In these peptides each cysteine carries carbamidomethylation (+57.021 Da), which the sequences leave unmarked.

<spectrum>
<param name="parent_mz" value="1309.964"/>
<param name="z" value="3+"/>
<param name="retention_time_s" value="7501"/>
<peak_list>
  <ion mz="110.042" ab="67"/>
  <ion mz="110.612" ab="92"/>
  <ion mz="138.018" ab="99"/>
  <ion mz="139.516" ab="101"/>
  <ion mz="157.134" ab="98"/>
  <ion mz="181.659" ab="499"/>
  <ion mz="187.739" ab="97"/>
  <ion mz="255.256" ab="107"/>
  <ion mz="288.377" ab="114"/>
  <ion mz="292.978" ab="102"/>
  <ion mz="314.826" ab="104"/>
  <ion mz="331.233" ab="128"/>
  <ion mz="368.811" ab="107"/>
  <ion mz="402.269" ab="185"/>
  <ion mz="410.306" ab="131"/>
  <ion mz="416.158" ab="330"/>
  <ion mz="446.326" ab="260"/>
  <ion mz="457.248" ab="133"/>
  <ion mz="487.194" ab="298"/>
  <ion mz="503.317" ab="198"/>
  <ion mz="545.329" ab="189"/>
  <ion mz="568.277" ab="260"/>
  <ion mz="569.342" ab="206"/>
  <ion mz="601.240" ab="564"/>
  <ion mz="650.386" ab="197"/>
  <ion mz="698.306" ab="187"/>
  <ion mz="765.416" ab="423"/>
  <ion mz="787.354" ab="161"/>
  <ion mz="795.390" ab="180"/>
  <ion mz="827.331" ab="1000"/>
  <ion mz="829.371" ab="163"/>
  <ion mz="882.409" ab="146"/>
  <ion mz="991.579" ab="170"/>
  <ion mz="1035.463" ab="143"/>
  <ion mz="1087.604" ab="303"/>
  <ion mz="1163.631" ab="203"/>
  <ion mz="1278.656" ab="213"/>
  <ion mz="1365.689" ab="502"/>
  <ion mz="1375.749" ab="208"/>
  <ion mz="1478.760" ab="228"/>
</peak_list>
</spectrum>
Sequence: DYHANPEPPSTGQINATLDELDALSDGDLLDFTALAK
Probability: 90%
Modified residues: none | Theoretical neutral mass: 3926.8698 Da | Explained intensity: 52% | From protein: DNA integrity scanning protein DisA (disA, P9WNW5) | Residues: 238-274 | Organism: Mycobacterium tuberculosis | Observed mass: 3926.870 Da | Order taken from the database: D1-H3, P6-E7, P8-A23, G27-D28, L35-K37
Identified fragments: 331.23 is y3; 402.27 is y4; 416.16 is b3; 487.19 is b4; 503.32 is y5; 601.24 is b5; 650.39 is y6; 765.42 is y7; 827.33 is b7; 991.58 is y9; 1163.63 is y11; 1278.66 is y12; 1365.69 is y13; 1478.76 is y14

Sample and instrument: Source organism: Mycobacterium tuberculosis H37Rv. Proteins were proteolysed with trypsin. Instrument = Orbitrap Eclipse.